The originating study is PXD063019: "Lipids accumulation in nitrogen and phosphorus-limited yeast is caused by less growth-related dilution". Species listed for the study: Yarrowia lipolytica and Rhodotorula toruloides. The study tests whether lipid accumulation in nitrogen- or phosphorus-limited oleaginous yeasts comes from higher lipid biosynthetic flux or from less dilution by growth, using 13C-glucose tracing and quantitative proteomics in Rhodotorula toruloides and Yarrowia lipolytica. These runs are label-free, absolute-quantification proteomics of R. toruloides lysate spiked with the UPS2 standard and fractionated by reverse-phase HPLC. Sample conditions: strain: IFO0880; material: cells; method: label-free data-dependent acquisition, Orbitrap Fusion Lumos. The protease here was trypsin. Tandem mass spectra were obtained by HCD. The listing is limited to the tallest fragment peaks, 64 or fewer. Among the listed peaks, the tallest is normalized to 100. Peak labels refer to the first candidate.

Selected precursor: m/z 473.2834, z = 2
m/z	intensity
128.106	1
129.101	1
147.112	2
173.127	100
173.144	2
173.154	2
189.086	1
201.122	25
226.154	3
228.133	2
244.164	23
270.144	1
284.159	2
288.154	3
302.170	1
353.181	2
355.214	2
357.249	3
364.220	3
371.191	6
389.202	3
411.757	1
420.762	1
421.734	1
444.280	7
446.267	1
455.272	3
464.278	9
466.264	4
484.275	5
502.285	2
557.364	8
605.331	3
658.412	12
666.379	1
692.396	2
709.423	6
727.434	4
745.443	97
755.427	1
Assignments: y1 +K 147.112, y2 +P 244.164, y3 +L 357.249, y4 +S 444.280, y5 +L 557.364, y6 +T 658.412, y7 +S 745.443, b2 +SL 201.122, b3 +S 288.154, b4 +T 389.202, b5 +L 502.285, y1-H2O 129.101, y2-H2O 226.154, y7-H2O 727.434, y7-H2O++ 364.220, y8-H2O++ 420.762, b3-H2O 270.144, b4-H2O 371.191, b5-H2O 484.275, a2 173.127, parent-H2O++ 464.278, int. ST 189.086, int. LST-H2O 284.159, int. LST 302.170
Match: SLSTLSLPK - 99%
Molecular formula: C42H76N10O14; Precursor error: -2.1 ppm; Intensity explained: 91%; Bonds covered: 7 of 8; Residues whose order the peaks leave open: S1-L2